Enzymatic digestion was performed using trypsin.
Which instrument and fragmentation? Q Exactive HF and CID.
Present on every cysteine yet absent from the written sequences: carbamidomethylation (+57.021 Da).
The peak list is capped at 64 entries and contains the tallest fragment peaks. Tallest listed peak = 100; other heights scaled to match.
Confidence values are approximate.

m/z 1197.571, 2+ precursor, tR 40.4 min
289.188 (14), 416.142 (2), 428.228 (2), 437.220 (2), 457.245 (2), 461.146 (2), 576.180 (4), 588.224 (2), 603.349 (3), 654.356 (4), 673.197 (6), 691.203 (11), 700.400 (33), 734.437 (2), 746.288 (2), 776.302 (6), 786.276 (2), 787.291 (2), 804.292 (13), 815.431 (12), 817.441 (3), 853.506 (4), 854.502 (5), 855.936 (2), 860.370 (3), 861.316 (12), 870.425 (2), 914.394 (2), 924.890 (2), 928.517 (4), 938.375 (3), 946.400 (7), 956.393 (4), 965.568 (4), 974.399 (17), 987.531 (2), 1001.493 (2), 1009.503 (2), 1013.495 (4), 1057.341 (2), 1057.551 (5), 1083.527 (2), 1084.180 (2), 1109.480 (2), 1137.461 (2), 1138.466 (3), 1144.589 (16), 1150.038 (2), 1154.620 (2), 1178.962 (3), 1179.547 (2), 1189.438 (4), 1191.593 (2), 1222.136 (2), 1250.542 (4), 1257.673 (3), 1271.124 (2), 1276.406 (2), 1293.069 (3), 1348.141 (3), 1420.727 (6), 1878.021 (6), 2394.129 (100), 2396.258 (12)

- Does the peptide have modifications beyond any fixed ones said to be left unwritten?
  No, none to report.

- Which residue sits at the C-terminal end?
  K, that is, lysine.

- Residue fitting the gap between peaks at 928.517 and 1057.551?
  For a gap of 129.034, the match is glutamate (E), with residue mass 129.043.

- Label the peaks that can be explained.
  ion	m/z
y_3+	289.188
y_6+	603.349
y_7+	700.400
y_8+	815.431
y_9+	928.517
y_10+	1057.551
y_11+	1144.589
y_12+	1257.673
y_13+	1420.727
b_5+	576.180
b_6+	691.203
b_7+	804.292
b_8+	861.316
b_9+	974.399
b_10+	1137.461
b_11+	1250.542
b_6-H2O+	673.197
b_7-H2O+	786.276
b_9-H2O+	956.393
a_7+	776.302
a_9+	946.400
prec+	2394.129
b_10+ isotope	1138.466

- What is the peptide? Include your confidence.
  TDDEDDIGIYISEIDPNSIAAK
P(correct): 99%